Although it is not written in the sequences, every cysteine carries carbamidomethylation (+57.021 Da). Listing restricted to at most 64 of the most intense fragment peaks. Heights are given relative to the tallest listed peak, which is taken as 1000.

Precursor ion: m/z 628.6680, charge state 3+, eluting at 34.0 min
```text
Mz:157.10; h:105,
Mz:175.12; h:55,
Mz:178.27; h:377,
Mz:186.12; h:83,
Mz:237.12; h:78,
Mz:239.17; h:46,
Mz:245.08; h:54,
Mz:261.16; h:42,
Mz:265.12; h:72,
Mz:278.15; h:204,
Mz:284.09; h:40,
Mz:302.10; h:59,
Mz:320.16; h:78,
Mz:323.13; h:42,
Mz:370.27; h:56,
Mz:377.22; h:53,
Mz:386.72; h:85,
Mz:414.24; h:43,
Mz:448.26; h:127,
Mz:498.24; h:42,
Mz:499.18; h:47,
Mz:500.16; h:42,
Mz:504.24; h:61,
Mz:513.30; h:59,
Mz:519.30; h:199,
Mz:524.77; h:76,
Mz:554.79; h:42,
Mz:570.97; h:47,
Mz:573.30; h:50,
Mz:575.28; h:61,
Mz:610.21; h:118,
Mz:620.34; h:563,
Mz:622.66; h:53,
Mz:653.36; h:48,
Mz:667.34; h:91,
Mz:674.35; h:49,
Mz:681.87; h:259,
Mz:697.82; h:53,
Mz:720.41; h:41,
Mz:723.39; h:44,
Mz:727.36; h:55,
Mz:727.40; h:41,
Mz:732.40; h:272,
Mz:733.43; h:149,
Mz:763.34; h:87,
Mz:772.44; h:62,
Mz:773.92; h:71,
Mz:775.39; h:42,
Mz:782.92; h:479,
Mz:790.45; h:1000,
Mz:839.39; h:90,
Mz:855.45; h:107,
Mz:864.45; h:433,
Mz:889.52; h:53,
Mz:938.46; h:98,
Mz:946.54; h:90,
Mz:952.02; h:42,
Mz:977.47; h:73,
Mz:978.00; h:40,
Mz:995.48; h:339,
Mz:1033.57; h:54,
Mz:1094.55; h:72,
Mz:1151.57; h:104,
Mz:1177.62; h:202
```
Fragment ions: y2+ +MK at 278.15; y3+ +V at 377.22; y4+ +A at 448.26; y5+ +A at 519.30; y6+ +T at 620.34; y7+ +L at 733.43; y8+ +G at 790.45; y9+ +V at 889.52; y10+ +G at 946.54; y11+ +S at 1033.57; y13+ +GS at 1177.62; y14++ +K at 653.36; y15++ +G at 681.87; y16++ +T at 732.40; y17++ +T at 782.92; y18++ +Y at 864.45; b2+ +GV at 157.10; b3+ +Y at 320.16; b10+ at 938.46; b11+ +G at 995.48; b11++ at 498.24; b12+ +V at 1094.55; b13+ +G at 1151.57; y8-H2O+ at 772.44; y8-H2O++ at 386.72; y16-H2O++ at 723.39; y17-H2O++ at 773.92; y18-H2O++ at 855.45; b5-H2O+ at 504.24; b11-H2O+ at 977.47; b15-H2O++ at 674.35; precursor-H2O+++ at 622.66; internal GK at 186.12; internal YT-CO at 237.12; internal YT at 265.12
Best hit: GVYTTGKGSSGVGLTAAVMK
Confidence in the match: 99%
Other contenders: none
Chemical formula: C81H138N22O27S
Calculated monoisotopic mass: 1882.9822 Da
Error: -0.0 ppm
Matched intensity: 75%
Bond coverage: 16 of 19
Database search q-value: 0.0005
Source protein: DNA replication licensing factor MCM7 (MCM7, P38132)
Stretches of unproven order: G1-V2, G8-S9, M19-K20

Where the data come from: organism=Saccharomyces cerevisiae. Digestion: trypsin. Tandem mass spectra were obtained on Orbitrap Fusion Lumos.